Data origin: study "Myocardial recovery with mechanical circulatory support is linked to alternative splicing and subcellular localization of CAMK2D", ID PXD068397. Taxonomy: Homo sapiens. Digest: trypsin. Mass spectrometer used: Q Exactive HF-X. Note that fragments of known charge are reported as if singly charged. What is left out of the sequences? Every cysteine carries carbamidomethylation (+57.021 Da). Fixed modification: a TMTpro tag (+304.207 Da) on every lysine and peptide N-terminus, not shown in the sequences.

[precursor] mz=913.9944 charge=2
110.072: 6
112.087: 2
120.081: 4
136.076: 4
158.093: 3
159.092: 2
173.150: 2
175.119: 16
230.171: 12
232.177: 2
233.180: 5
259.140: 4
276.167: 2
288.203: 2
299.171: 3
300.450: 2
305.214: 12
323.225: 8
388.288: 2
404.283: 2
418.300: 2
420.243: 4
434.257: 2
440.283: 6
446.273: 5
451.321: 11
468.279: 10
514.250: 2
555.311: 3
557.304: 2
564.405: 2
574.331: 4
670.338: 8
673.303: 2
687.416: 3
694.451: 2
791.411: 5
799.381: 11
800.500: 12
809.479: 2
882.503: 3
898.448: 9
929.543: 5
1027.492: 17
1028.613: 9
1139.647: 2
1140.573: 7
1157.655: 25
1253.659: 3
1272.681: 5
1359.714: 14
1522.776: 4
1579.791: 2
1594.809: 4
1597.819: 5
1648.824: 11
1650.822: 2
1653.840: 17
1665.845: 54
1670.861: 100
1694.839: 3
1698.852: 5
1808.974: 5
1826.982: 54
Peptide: YSDEVEIIQGLTR
Probability: 99%
Chemical formula: C74[13C]7H132N18[15N]2O27; Theoretical neutral mass: 1825.9746 Da; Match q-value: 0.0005; Protein: Collagen alpha-1(VI) chain (COL6A1, P12109); Position in protein: 93-105; Taxon: Homo sapiens; Observed mass: 1825.974 Da; Stretches of unproven order: G10-L11
Explained peaks: 1826.98 precursor | 1157.66 y10 | 1027.49 b6 | 175.12 y1 | 1359.71 y12 | 305.21 intact tag | 800.50 y7 | 799.38 b4 | 468.28 b1 | 1028.61 y9 | 898.45 b5 | 670.34 b3 | 1140.57 b7 | 440.28 a1 | 929.54 y8 | 1272.68 y11 | 446.27 y4 | 259.14 y2-17 | 574.33 y5 | 136.08 Imm-Y | 1253.66 b8 | 687.42 y6 | 158.09 y1-17 | 555.31 b2 | 299.17 internal IQG | 1139.65 y10-18 | 112.09 Imm-R-17 | 557.30 y5-17 | 276.17 y2